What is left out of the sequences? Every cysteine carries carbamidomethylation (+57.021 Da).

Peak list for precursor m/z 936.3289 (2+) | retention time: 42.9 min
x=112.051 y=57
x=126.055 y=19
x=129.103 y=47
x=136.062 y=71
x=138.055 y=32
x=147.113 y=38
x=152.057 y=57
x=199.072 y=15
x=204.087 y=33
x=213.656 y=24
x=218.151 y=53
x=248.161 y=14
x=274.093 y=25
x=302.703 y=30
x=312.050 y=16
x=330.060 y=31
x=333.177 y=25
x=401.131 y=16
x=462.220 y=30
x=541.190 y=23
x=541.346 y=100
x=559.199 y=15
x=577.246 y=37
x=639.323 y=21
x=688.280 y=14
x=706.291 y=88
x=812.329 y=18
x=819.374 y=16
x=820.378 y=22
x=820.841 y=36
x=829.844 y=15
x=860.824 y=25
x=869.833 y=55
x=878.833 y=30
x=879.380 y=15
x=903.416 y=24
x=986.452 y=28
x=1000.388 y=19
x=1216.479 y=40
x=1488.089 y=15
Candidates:
* ESSDS[Phospho]ANTT[Phospho]IEDEDAK, 0.40
* ESSDS[Phospho]ANT[Phospho]TIEDEDAK, 0.15
* ES[Phospho]SDSANTT[Phospho]IEDEDAK, 0.15
* ESS[Phospho]DSANTT[Phospho]IEDEDAK, 0.15
Localization is not certain.
From protein: Calcium/calmodulin-dependent protein kinase type II subunit beta (CAMK2B, Q13554) | Protein's organism: Homo sapiens | Measured neutral mass: 1870.643 Da
Peak assignments (first sequence): 147.11 -> y1 +K, 218.15 -> y2 +A, 333.18 -> y3 +D, 462.22 -> y4 +E, 577.25 -> y5 +D, 706.29 -> y6 +E, 819.37 -> y7 +I, 1000.39 -> y8 +T[Phospho], 129.10 -> y1-H2O, 688.28 -> y6-H2O, 199.07 -> b2-H2O, 401.13 -> b4-H2O, 559.20 -> b6-H3PO4

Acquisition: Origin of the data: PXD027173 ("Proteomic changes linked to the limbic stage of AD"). The sample analysed here came from Homo sapiens. Experimental condition: material: brain tissue, hippocampal formation; clinical group: Alzheimer's disease (Braak stage III-IV); extract: Fe(III)-IMAC phosphopeptide enrichment. Proteins were digested with trypsin. Instrument used: Q Exactive HF. Fragmentation used: HCD.